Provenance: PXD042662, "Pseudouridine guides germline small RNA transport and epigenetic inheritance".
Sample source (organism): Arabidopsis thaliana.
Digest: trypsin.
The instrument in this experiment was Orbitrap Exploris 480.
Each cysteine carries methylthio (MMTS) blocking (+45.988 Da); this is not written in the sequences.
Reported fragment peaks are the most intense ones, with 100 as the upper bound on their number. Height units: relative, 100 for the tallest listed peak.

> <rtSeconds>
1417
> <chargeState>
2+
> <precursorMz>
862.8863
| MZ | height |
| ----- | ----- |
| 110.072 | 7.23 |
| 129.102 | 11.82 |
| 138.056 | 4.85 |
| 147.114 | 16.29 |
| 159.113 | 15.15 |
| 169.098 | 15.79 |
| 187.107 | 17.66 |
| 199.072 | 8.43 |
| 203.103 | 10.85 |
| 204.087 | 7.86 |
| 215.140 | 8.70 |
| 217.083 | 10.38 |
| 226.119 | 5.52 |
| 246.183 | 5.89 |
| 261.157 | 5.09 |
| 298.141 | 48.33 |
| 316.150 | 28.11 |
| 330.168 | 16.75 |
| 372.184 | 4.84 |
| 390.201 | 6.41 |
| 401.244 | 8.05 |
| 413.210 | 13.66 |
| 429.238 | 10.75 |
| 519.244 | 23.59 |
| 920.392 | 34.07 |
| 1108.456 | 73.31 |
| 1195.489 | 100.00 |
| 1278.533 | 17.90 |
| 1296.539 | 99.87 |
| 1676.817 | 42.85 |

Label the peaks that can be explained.
- 1195.489: y_11
- 1296.539: y_12
- 1108.456: y_10
- 298.141: b_3-H2O
- 920.392: y_8
- 316.150: b_3
- 519.244: y_4
- 1278.533: y_12-H2O
- 187.107: b_2
- 330.168: internal-SEL
- 147.114: y_1
- 169.098: b_2-H2O
- 159.113: a_2
- 129.102: y_1-H2O
- 429.238: b_4
- 217.083: internal-SE
- 215.140: internal-LT
- 199.072: internal-SE-H2O
- 390.201: y_3
- 261.157: y_2
- 372.184: y_3-H2O

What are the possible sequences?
{"VSELTSGMNSAEEENK": "secure, 99%"}

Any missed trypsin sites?
No.

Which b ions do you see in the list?
b2, b3 and b4.

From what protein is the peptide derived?
COP1-interactive protein 1 (CIP1, F4JZY1), residues 275 to 290; number of other genes with the same peptide: 4.